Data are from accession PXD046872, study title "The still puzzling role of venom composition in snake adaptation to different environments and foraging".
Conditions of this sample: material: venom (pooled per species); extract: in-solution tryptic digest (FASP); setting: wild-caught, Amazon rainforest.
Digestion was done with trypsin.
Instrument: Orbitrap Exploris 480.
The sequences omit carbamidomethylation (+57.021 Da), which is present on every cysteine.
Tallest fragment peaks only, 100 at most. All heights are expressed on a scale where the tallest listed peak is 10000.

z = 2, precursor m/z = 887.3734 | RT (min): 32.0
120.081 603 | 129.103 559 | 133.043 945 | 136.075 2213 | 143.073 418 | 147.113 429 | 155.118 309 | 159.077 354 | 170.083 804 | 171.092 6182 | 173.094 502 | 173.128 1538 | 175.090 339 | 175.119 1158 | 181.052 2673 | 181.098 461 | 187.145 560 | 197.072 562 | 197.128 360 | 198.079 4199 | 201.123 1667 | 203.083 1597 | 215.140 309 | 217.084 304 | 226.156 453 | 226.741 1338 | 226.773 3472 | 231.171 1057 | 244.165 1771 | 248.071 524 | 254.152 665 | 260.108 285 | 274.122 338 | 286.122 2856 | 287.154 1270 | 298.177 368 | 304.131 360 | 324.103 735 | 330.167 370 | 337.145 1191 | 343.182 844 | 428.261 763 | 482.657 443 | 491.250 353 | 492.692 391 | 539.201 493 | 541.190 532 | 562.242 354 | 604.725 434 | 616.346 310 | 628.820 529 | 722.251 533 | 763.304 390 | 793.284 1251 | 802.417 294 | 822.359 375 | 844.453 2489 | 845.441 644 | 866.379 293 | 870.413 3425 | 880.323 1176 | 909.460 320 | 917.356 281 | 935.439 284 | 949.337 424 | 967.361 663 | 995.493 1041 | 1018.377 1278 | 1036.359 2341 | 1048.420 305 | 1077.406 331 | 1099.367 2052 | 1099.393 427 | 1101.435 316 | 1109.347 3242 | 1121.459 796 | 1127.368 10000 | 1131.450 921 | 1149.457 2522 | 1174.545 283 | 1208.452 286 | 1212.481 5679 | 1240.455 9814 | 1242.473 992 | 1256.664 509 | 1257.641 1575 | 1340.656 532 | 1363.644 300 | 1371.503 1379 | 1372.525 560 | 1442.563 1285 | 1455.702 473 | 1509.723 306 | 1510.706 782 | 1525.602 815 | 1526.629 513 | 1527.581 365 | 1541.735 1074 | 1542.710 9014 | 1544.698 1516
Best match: YCTCHASSCIMATVL, 0.99
Formula: C72H116N20O24S4
Theoretical neutral mass: 1772.7354 Da
Precursor mass error: -1.8 ppm
Intensity explained: 28%
Precursor neutral mass: 1772.732 Da
Peptide ends: one end was not made by the enzyme
Order taken from the database: Y1-C2, T3-H5, V14-L15
Fragment assignments:
- C(cam) immonium, 133.043
- Y immonium, 136.075
- y2, 231.171
- b2, 324.103
- b5, 722.251
- b13-H2O^2, 763.304
- b6, 793.284
- b7, 880.323
- b8-H2O, 949.337
- b8, 967.361
- b9-H2O, 1109.347
- b9, 1127.368
- b10, 1240.455
- b11, 1371.503
- b12, 1442.563
- b13-H2O, 1525.602